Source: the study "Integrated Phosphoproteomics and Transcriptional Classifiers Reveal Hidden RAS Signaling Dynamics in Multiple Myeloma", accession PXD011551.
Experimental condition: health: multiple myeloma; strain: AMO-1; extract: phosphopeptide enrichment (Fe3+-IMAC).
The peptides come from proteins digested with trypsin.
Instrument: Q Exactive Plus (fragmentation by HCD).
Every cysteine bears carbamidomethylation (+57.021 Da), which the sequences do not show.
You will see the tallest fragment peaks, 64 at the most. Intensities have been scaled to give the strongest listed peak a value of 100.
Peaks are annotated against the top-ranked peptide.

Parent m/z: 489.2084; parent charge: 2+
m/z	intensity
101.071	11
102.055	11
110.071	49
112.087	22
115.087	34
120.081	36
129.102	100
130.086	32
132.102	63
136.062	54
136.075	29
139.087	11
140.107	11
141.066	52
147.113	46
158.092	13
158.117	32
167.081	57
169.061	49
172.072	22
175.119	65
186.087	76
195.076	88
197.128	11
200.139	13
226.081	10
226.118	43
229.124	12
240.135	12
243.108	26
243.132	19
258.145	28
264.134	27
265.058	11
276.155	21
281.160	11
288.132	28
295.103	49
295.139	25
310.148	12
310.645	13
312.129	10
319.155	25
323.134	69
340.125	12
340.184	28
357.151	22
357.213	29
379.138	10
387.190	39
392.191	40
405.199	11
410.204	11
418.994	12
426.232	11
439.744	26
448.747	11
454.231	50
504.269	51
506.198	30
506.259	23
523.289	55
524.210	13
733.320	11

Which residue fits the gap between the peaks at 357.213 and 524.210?
Peak-to-peak difference 166.997; matches serine (S) with phosphorylation, residue mass 166.998.

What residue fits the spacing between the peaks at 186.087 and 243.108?
The residue mass of glycine (G) is 57.021, which matches the gap of 57.021.

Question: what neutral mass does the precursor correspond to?
976.402 Da, from (m/z − 1.00728) × 2.

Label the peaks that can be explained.
y1 132.102, y3 357.213, y4 524.210, b2 186.087, b3 243.108, b4 357.151, y2-NH3 243.132, y3-NH3 340.184, y4-H3PO4 426.232, y4-H2O 506.198, y5-H3PO4 523.289, b2-NH3 169.061, b3-NH3 226.081, b4-NH3 340.125, a2 158.092, imm Q 101.071

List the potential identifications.
ANGNPS(+79.97)PQL, 99%

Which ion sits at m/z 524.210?
Peak at m/z 524.210, assigned y4: the last 4 residues (SPQL), charge 1+.

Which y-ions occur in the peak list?
y1, y3 and y4.